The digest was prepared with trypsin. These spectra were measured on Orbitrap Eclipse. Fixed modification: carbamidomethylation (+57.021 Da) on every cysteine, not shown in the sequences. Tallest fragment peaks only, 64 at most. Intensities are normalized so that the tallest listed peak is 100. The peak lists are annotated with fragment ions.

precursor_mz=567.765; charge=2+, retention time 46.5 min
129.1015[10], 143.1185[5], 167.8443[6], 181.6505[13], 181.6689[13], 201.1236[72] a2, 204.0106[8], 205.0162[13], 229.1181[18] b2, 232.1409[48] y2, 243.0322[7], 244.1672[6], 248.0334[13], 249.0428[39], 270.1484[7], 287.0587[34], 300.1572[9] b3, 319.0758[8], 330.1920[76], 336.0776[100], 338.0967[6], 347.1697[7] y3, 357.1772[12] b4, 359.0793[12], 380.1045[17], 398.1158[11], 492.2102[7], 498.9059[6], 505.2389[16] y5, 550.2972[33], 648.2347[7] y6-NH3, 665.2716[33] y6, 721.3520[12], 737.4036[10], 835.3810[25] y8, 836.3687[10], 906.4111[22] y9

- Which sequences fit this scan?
  DIAGICSAN[Deamidated]GR
How sure: 99%

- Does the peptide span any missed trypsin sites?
  None were missed.

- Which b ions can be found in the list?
  b2, b3 and b4.

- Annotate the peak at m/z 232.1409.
  The signal at m/z 232.1409 is annotated y2: the last 2 residues (GR), charge 1+.